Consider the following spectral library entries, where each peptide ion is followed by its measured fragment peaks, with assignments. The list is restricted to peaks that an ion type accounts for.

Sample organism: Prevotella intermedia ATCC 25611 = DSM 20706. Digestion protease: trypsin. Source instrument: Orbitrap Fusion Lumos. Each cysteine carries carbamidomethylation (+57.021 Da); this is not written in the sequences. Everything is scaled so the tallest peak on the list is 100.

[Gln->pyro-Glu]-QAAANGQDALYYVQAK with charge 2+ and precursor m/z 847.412
101.0705 23 Q immonium
129.1018 21 y1-H2O
130.0860 7 y1-NH3
136.0753 56 Y immonium
143.0813 12 internal AA
147.1126 28 y1
155.0812 34 a2
172.1078 50 internal QA-CO
183.0760 29 b2
200.1028 77 internal QA
200.1391 8 y2-H2O
218.1496 57 y2
226.1184 11 a3
228.1339 11 internal VQ
243.1087 33 internal ANG
254.1135 50 b3
263.1387 13 internal YV
297.1550 27 a4
314.1458 14 internal AANG
325.1505 28 b4
327.1336 17 internal YY
328.1976 48 y3-H2O
329.1817 60 y3-NH3
346.2082 78 y3
348.1921 9 internal ALY
391.1967 18 internal YVQ
440.2169 10 internal LYY
445.2768 84 y4
462.2358 8 internal YVQA
496.2157 21 b6
554.2623 10 internal YYVQ
608.3401 91 y5
721.2900 26 b8-H2O
722.2772 44 b8-NH3
771.4034 100 y6
792.3287 16 b9-H2O
793.3134 40 b9-NH3
810.3448 8 b9
838.4082 58 precursor-H2O 2+
838.9083 79 precursor-H2O 2+ iso1
884.4867 40 y7
905.4116 31 b10-H2O
923.4258 9 b10
955.5225 49 y8
1068.4712 42 b11-H2O
1070.5519 42 y9
1231.5369 24 b12-H2O
1232.5394 26 b12-H2O iso1
1330.6045 16 b13-H2O
1331.6024 17 b13-H2O iso1
1352.6437 22 y12-NH3
1423.6812 30 y13-NH3
1424.6832 41 y13-NH3 iso1
1458.6604 9 b14-H2O
1459.6660 13 b14-H2O iso1
1494.7205 30 y14-NH3
1495.7225 51 y14-NH3 iso1
Posterior probability: 0.99

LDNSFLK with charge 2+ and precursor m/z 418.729
84.0803 4 K-NH3 immonium
86.0960 100 L/I immonium
87.0549 3 N immonium
120.0804 11 F immonium
129.1018 10 y1-H2O
130.0859 9 y1-NH3
147.1124 20 y1
174.0871 1 internal NS-CO
201.1230 14 a2
202.0820 4 internal NS
207.1126 1 internal SF-CO
229.1180 10 b2
230.0767 6 internal DN
233.1642 2 internal FL-CO
235.1079 3 internal SF
242.1864 3 y2-H2O
260.1967 19 y2
261.1591 2 internal FL
299.0985 12 internal DNS-H2O
317.1088 12 internal DNS
331.1393 3 internal NSF-H2O
349.1505 13 internal NSF
407.2650 7 y3
412.1826 1 b4-H2O
464.1773 6 internal DNSF
476.2867 1 y4-H2O
494.2975 8 y4
549.2682 2 a5
577.2601 1 b5
591.3135 4 y5-NH3
608.3402 23 y5
705.3568 3 y6-H2O
706.3440 7 y6-NH3
723.3670 42 y6
Posterior probability: 0.99

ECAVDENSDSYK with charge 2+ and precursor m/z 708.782
102.0547 3 a1
129.1018 19 y1-H2O
147.1127 10 y1
272.0697 34 b2-H2O
290.0804 17 b2
310.1762 6 y2
331.1227 6 internal ENS
343.1070 64 b3-H2O
361.1173 25 b3
397.2071 17 y3
599.2664 14 y5
713.3102 20 y6
842.3516 20 y7
939.3699 8 y8-H2O
957.3782 100 y8
1056.4463 45 y9
1127.4835 46 y10
Posterior probability: 0.99

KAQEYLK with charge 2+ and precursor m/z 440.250
84.0802 100 K-NH3 immonium
86.0959 24 L/I immonium
101.0704 1 Q immonium
101.1068 8 a1
129.1017 85 y1-H2O
130.0857 36 y1-NH3
136.0752 17 Y immonium
147.1123 51 y1
182.1283 3 b2-H2O
183.1122 5 b2-NH3
200.1024 11 internal AQ
200.1387 4 b2
240.0970 2 internal QE-H2O
242.1855 2 y2-H2O
249.1590 2 internal YL-CO
258.1080 7 internal QE
260.1964 14 y2
265.1176 1 internal EY-CO
277.1544 1 internal YL
293.1133 4 internal EY
310.1871 2 b3-H2O
311.1708 5 b3-NH3
328.1975 3 b3
329.1452 16 internal AQE
403.1607 3 internal QEY-H2O
421.1712 9 internal QEY
423.2599 12 y3
429.2435 1 a4
431.7363 13 precursor-NH3 2+
457.2399 8 b4
492.2078 8 internal AQEY
534.2539 2 internal QEYL
534.2918 2 y4-H2O
552.3025 8 y4
592.3081 4 a5
602.2936 3 b5-H2O
603.2790 8 b5-NH3
620.3029 9 b5
662.3488 3 y5-H2O
663.3382 6 y5-NH3
680.3598 10 y5
705.3917 4 a6
716.3655 3 b6-NH3
733.3872 6 b6
751.3974 36 y6
Posterior probability: 0.99